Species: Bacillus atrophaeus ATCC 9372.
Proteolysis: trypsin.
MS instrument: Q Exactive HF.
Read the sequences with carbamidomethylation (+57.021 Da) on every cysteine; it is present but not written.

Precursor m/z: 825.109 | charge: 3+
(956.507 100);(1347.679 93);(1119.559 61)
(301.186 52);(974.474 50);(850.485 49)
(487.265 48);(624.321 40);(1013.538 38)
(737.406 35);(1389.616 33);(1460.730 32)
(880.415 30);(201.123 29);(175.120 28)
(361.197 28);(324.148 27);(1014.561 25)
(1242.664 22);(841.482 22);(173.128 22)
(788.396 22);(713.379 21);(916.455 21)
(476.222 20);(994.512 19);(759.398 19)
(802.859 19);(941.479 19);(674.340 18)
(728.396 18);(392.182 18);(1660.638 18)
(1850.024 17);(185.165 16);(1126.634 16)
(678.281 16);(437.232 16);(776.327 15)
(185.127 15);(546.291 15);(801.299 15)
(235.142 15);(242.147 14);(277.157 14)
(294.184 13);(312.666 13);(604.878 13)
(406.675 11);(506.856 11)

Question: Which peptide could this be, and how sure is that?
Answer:
1. SLERLELDYLDLYLIHWPGK: very strong, 99%

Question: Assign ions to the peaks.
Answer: a2 (173.128), b2 (201.123), y3 (301.186), y5^2 (312.666), int(LDY) (392.182), y4 (487.265), y5 (624.321), b11^2 (674.340), b6 (728.396), y6 (737.406), y12^2 (759.398), b7 (841.482), y7 (850.485), b8 (956.507), y16^2 (994.512), y8 (1013.538), b9 (1119.559), y9 (1126.634), b11 (1347.679), b15 (1850.024)

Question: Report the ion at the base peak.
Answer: m/z 956.507 is identified as b8, representing the first 8 residues (SLERLELD), charge 1+.

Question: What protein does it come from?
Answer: Glyoxal/methylglyoxal reductase (BATR1942_14645, A0ABM5M157), residues 97 to 116.

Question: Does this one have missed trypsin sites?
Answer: 1; cleavage was missed after R4.

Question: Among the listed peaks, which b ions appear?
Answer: b2, b6, b7, b8, b9, b11 and b15.